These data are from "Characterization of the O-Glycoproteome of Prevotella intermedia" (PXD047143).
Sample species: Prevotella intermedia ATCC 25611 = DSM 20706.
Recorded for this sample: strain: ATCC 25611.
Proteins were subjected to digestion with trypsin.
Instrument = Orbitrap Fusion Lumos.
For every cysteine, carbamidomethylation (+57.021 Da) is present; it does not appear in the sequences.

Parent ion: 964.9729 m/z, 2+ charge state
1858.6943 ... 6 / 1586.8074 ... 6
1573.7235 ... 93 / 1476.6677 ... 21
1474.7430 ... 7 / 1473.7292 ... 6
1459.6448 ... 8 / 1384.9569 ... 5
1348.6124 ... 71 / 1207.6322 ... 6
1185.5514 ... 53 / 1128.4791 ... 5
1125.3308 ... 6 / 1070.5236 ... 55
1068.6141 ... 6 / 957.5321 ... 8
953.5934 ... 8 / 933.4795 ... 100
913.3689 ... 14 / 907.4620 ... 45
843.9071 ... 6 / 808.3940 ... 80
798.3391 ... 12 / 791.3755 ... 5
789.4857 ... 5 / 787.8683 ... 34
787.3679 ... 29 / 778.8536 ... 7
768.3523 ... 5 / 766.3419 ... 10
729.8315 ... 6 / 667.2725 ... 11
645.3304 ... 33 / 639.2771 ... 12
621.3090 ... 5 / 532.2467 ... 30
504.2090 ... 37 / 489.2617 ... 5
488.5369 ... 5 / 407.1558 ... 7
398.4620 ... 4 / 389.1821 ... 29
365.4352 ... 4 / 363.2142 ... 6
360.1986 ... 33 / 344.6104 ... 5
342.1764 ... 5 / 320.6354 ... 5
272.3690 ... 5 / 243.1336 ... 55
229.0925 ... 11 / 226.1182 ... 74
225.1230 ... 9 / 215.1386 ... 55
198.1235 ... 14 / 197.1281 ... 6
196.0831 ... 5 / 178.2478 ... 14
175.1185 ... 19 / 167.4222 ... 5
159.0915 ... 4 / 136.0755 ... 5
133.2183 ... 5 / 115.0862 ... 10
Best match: ELLPQYDYVYLGDNAR
ID confidence: very high, 99%
PTMs: none
Precursor mass error: -0.2 ppm
Intensity explained: 74%
Cleavages seen: 12 of 15
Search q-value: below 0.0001
Measured neutral mass: 1927.931 Da
Assignments:
175.1185	y1
360.1986	y3
532.2467	y5
645.3304	y6
808.3940	y7
907.4620	y8
1070.5236	y9
1185.5514	y10
1348.6124	y11
1476.6677	y12
1573.7235	y13
787.3679	y13++
843.9071	y14++
243.1336	b2
1459.6448	y12-NH3
729.8315	y12-H2O++
778.8536	y13-NH3++
225.1230	b2-H2O
215.1386	a2
198.1235	int PQ-CO
226.1182	int PQ
389.1821	int PQY
407.1558	int QYD
504.2090	int PQYD
667.2725	int PQYDY
766.3419	int PQYDYV
136.0755	imm(Y)
787.8683	y13++ M+1